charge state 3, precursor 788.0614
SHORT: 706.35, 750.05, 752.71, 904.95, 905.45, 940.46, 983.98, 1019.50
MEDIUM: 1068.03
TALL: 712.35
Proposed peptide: NLPASAPLFTLMHHQDSQAQR
P(correct): 0.90
PTMs: none
Chemical formula: C102H160N32O31S
Precursor mass error: -1.0 ppm
Matched intensity: 98%
Residues whose order the peaks leave open: P7-R21
Identified fragments: y15 2+ at 904.95, y16 2+ at 940.46, y17 2+ at 983.98, y18 2+ at 1019.50, y19 2+ at 1068.03, y19 3+ at 712.35, y20 3+ at 750.05, y15 2+ isotope at 905.45

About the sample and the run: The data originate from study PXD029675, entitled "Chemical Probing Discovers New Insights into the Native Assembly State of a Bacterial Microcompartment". The sample under study is from Salmonella enterica subsp. enterica serovar Typhimurium str. LT2. Conditions of this sample: strain: LT2; treatment: DSSO cross-linker. Proteins were cut into peptides with trypsin. Tandem mass spectra were obtained on Orbitrap Fusion Lumos by means of CID fragmentation.